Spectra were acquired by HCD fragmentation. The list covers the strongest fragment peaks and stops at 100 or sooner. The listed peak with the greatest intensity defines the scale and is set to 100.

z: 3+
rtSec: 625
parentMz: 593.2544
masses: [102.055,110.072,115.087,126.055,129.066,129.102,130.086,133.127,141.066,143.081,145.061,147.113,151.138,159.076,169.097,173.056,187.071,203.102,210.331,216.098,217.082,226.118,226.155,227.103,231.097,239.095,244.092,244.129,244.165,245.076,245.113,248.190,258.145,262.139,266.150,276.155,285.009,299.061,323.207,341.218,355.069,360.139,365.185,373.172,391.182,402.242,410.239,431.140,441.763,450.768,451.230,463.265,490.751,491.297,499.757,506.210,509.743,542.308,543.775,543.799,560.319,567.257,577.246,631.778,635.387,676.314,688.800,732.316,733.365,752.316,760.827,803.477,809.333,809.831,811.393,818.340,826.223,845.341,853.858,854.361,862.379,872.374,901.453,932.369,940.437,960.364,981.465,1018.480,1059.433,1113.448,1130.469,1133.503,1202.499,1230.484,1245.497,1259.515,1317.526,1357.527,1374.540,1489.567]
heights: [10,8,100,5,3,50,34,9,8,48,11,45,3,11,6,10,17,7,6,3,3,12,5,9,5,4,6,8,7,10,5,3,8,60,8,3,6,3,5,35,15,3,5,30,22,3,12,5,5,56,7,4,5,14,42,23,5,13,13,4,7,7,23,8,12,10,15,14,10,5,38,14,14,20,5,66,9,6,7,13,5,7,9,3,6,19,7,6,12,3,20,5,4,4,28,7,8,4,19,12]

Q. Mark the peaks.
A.
mz,ion
147.113,y1
262.139,y2
391.182,y3
506.210,y4
577.246,y5
676.314,y6
862.379,y8
1018.480,y9
509.743,y9++
1133.503,y10
567.257,y10++
631.778,y11++
688.800,y12++
732.316,y13++
760.827,y14++
818.340,y15++
853.858,y16++
143.081,b2
129.102,y1-H2O
130.086,y1-NH3
244.129,y2-H2O
245.113,y2-NH3
373.172,y3-H2O
752.316,y14-NH3++
809.333,y15-H2O++
809.831,y15-NH3++
115.087,a2
145.061,int(GS)
159.076,int(AN[Deamidated]-CO)
173.056,int(N[Deamidated]G)
187.071,int(AN[Deamidated])
216.098,int(NE-CO)
217.082,int(ED-CO)
244.092,int(NE)
245.076,int(ED)
431.140,int(ADED)
102.055,immonium E
854.361,y16++ M+1

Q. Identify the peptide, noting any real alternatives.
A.
1. AAN[Deamidated]GSNEDRGEVADEDK [0.99]

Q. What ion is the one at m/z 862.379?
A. m/z 862.379 = y8; the last 8 residues (GEVADEDK), charge 1+.